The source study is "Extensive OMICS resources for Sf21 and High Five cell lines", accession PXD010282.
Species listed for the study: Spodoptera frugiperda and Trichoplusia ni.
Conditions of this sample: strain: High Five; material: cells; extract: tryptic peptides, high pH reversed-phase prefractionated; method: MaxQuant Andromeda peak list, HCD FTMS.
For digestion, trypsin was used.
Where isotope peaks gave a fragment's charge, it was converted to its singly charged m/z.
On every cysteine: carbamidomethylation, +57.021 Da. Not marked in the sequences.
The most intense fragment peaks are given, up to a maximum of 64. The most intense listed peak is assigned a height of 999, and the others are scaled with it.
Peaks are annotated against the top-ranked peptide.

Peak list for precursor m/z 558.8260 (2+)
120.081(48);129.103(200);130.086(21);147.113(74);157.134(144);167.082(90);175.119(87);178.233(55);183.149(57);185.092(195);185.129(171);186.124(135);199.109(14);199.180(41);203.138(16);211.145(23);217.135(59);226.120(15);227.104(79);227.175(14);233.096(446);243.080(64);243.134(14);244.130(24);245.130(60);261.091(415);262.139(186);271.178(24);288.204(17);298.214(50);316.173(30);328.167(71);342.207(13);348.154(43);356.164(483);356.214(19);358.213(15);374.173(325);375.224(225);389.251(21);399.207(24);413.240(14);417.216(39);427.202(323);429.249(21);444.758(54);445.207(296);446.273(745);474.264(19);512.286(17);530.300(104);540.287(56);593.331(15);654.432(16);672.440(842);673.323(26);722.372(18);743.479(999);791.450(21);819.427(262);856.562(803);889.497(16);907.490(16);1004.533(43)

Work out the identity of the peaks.
157.134 [int LA-CO], 175.119 [y1], 185.129 [int LA], 199.180 [int IL-CO], 217.135 [int ML-CO], 227.175 [int IL], 233.096 [a2], 243.080 [b2-H2O], 245.130 [int ML], 261.091 [b2], 271.178 [y2-NH3], 288.204 [y2], 298.214 [int LAI], 356.164 [b3-H2O], 374.173 [b3], 389.251 [y3], 417.216 [a4], 427.202 [b4-H2O], 429.249 [y4-NH3], 445.207 [b4], 446.273 [y4], 540.287 [b5-H2O], 654.432 [y6-H2O], 672.440 [y6], 743.479 [y7], 856.562 [y8]

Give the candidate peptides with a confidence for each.
EMLAILGTLR
ID confidence: confident, 99%

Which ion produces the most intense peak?
Ion: y7. m/z: 743.479. Corresponds to the last 7 residues (AILGTLR), charge 1+.

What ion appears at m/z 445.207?
The ion at m/z 445.207 is b4, corresponding to the first 4 residues (EMLA), charge 1+.

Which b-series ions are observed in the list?
b2, b3 and b4.